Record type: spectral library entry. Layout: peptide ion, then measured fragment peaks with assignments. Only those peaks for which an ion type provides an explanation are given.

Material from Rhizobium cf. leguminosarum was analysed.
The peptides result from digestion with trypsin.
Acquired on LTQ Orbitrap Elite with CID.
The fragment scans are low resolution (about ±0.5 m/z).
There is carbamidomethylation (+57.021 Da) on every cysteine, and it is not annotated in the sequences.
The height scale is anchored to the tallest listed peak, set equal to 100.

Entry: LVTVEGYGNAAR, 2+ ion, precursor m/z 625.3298
(212.98 11) b2+
(296.00 14) b3-H2O+
(314.02 16) b3+
(317.04 6) y3+
(395.15 27) b4-H2O+
(396.06 5) b4-H2O+ 13C
(413.16 8) b4+
(431.14 13) y4+
(488.17 47) y5+
(489.16 10) y5+ 13C
(514.20 8) a5+
(519.31 39) y10++
(524.20 25) b5-H2O+
(542.20 24) b5+
(543.22 8) b5+ 13C
(568.66 9) y11++
(581.19 13) b6-H2O+
(599.20 7) b6+
(616.32 81) prec-H2O++
(651.27 18) y6+
(652.19 8) y6+ 13C
(708.27 100) y7+
(709.27 31) y7+ 13C
(762.38 13) b7+
(801.35 5) b8-H2O+
(819.43 5) b8+
(820.34 6) y8-NH3+
(837.35 93) y8+
(838.34 35) y8+ 13C
(933.46 5) b9+
(936.44 22) y9+
(937.35 7) y9+ 13C
(1037.52 65) y10+
(1038.47 31) y10+ 13C
(1075.58 5) b11+
Confidence: near certain

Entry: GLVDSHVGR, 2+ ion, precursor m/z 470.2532
(142.90 11) a2+
(170.89 17) b2+
(174.97 6) y1+
(231.96 22) y2+
(269.94 10) b3+
(331.03 20) y3+
(335.51 18) y6++
(385.10 100) b4+
(385.57 31) y7++
(461.12 40) prec-H2O++
(555.26 39) y5+
(556.28 5) y5+ 13C
(591.19 3) b6-H2O+
(609.29 13) b6+
(610.27 3) b6+ 13C
(652.25 4) y6-H2O+
(653.27 8) y6-NH3+
(670.32 76) y6+
(671.28 23) y6+ 13C
(690.30 2) b7-H2O+
(708.34 18) b7+
(709.28 6) b7+ 13C
(751.31 2) y7-H2O+
(765.29 4) b8+
(769.36 44) y7+
(770.35 13) y7+ 13C
Confidence: near certain

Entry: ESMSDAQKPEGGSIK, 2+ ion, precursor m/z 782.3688
(329.98 7) b3-H2O+
(461.04 10) y5+
(462.15 2) y5+ 13C
(507.69 8) y10++
(532.00 5) b5-H2O+
(533.00 2) b5-H2O+ 13C
(550.00 2) b5+
(590.20 3) y6+
(603.05 10) b6-H2O+
(604.03 3) b6-H2O+ 13C
(608.75 11) y12++
(621.13 2) b6+
(669.18 6) y7-H2O+
(674.19 11) y13++
(687.21 65) y7+
(688.25 14) y7+ 13C
(717.85 11) y14++
(731.19 8) b7-H2O+
(749.18 7) b7+
(749.99 2) b7+ 13C
(773.28 100) prec-H2O++
(797.37 4) y8-H2O+
(815.36 25) y8+
(816.35 6) y8+ 13C
(877.23 2) b8+
(925.36 3) y9-H2O+
(926.46 6) y9-NH3+
(927.40 3) y9-NH3+ 13C
(943.44 8) y9+
(944.43 3) y9+ 13C
(1014.45 16) y10+
(1015.46 8) y10+ 13C
(1085.35 2) b10-H2O+
(1103.37 5) b10+
(1129.47 5) y11+
(1130.53 4) y11+ 13C
(1216.53 5) y12+
(1217.45 2) b12+
(1399.62 3) b14-H2O+
Confidence: near certain

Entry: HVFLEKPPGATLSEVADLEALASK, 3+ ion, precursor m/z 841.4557
(626.18 7) b5+
(636.76 6) b12-H2O++
(645.76 11) b12++
(689.45 5) b13++
(731.26 5) y7+
(753.76 17) b14++
(794.26 5) b15-H2O++
(803.25 19) b15++
(884.77 20) y18++
(917.29 21) y9+
(918.31 14) y9+ 13C
(1013.31 6) y20++
(1016.33 11) y10+
(1052.79 11) b20++
(1069.81 11) y21++
(1109.80 14) b21++
(1134.45 8) y22-H2O++
(1143.50 100) y22++
(1145.42 10) y11+
(1193.53 11) y23++
(1232.44 18) y12+
(1233.37 5) y12+ 13C
(1768.84 7) y18+
Confidence: near certain